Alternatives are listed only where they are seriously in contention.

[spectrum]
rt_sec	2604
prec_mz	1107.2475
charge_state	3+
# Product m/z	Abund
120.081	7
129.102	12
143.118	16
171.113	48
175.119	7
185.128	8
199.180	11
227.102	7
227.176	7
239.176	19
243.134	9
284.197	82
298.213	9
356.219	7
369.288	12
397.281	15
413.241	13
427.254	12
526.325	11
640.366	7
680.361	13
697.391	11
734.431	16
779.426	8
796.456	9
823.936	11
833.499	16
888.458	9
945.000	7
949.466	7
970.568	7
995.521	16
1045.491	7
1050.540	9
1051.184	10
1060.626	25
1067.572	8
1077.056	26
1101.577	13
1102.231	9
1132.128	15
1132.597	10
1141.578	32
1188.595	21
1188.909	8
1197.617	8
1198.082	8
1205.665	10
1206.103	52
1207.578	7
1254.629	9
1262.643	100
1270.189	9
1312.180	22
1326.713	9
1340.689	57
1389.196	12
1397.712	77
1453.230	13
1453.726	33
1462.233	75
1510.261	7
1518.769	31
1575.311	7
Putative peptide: VALLENGVLEEYTIEREGEDNIVGGIFKGR
Posterior probability: 0.99
Other possibilities: -
Calculated monoisotopic mass: 3318.7096 Da | Mass error: +3.3 ppm | Bond coverage: 18 of 29 | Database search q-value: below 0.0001 | Protein: Ribonuclease G (Amuc_0541, B2UP09) | Species: Akkermansia muciniphila | Neutral mass: 3318.721 Da
What each peak is: 175.119 y1, 734.431 y7, 833.499 y8, 1060.626 y10, 823.936 y15++, 888.458 y16++, 945.000 y17++, 995.521 y18++, 1077.056 y19++, 1141.578 y20++, 1206.103 y21++, 1262.643 y22++, 1312.180 y23++, 1340.689 y24++, 1397.712 y25++, 1462.233 y26++, 1518.769 y27++, 1575.311 y28++, 1050.540 y28+++, 171.113 b2, 284.197 b3, 397.281 b4, 526.325 b5, 640.366 b6, 697.391 b7, 796.456 b8, 1389.196 y25-NH3++, 1453.230 y26-H2O++, 1453.726 y26-NH3++, 1510.261 y27-NH3++, 680.361 b7-NH3, 779.426 b8-NH3, 143.118 a2, 369.288 a4, 1101.577 prec-NH3+++, 185.128 int. AL, 199.180 int. LL-CO, 227.176 int. LL, 243.134 int. LE, 298.213 int. ALL, 356.219 int. LLE, 427.254 int. ALLE, 120.081 immonium F

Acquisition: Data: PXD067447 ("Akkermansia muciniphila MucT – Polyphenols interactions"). Derived from Akkermansia muciniphila ATCC BAA-835. Digestion protease: trypsin. These are HCD spectra acquired on Orbitrap Exploris 480.